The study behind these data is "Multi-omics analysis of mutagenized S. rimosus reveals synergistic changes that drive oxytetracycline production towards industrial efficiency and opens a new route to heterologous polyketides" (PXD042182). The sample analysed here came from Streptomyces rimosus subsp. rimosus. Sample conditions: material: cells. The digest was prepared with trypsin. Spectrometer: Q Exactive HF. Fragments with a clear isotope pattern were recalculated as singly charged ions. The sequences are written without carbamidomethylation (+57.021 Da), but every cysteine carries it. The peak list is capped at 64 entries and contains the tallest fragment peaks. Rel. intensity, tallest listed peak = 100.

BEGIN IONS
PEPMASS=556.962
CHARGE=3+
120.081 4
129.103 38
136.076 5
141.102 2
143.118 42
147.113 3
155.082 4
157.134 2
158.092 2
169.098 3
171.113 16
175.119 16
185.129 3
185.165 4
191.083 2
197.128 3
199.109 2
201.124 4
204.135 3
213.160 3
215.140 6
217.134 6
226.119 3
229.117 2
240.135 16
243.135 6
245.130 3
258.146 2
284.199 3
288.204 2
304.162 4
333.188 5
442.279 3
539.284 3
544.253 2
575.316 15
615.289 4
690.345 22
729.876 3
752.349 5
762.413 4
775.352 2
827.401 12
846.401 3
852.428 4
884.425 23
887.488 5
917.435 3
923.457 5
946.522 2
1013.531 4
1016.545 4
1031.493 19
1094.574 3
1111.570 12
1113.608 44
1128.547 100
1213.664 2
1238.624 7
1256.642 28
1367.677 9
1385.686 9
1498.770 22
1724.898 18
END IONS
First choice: AVIEKPFGHDLESAR
Confidence: 99%
Chemical formula: C74H117N21O23
Calculated monoisotopic mass: 1667.8631 Da
Explained intensity: 66%
Bonds covered: 11 of 14
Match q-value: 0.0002
Protein match: Glucose-6-phosphate 1-dehydrogenase (zwf, A0ABY3ZA83)
Position in protein: 165-179
Neutral mass: 1667.864 Da
Fragment assignments:
- 175.119: y1
- 333.188: y3
- 575.316: y5
- 690.345: y6
- 827.401: y7
- 884.425: y8
- 1031.493: y9
- 1128.547: y10
- 1256.642: y11
- 1385.686: y12
- 1498.770: y13
- 171.113: b2
- 284.199: b3
- 1094.574: b10
- 158.092: y1-NH3
- 1238.624: y11-H2O
- 1367.677: y12-H2O
- 143.118: a2
- 185.165: int. VI-CO
- 201.124: int. DL-CO
- 213.160: int. VI
- 215.140: int. IE-CO
- 217.134: int. PF-CO
- 229.117: int. DL
- 240.135: int. EK-H2O
- 243.135: int. IE
- 245.130: int. PF
- 258.146: int. EK
- 120.081: imm. F